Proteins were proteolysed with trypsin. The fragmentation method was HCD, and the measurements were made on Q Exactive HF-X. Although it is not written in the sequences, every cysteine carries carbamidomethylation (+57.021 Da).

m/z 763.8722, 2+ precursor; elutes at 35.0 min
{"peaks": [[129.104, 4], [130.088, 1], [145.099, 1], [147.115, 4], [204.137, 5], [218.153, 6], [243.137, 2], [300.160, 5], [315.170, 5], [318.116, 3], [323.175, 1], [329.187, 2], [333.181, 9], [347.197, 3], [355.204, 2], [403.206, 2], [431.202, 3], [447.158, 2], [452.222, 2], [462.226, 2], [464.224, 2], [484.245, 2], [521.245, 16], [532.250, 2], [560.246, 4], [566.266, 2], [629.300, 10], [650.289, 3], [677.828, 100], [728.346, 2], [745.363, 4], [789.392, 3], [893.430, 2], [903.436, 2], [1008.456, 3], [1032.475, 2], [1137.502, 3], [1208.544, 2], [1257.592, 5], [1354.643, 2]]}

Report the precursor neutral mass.
1525.730 Da [(m/z − 1.00728) × 2].

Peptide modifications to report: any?
No, none.

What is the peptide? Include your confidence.
ATPPQENPMVDEAK - high

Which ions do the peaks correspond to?
* 129.104 = y1-H2O+
* 130.088 = y1-NH3+
* 145.099 = a2+
* 147.115 = y1+
* 218.153 = y2+
* 323.175 = int(PPQ)
* 329.187 = y3-H2O+
* 347.197 = y3+
* 452.222 = y8++
* 462.226 = y4+
* 566.266 = int(PPQEN)
* 629.300 = y11++
* 677.828 = y12++
* 728.346 = y13++
* 789.392 = y7+
* 903.436 = y8+
* 1032.475 = y9+
* 1257.592 = y11+
* 1354.643 = y12+

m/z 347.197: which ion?
You are looking at y3+ at m/z 347.197, which corresponds to the last 3 residues (EAK), charge 1+.

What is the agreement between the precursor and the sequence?
Referenced to the computed m/z of 763.8614, the error is +14.1 ppm.

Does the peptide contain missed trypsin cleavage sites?
No site was missed.

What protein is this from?
Gfo/Idh/MocA family oxidoreductase (MX635_03795, A0AAW8R760, Carnobacterium divergens), residues 272 to 285 (shared; other genes: 1).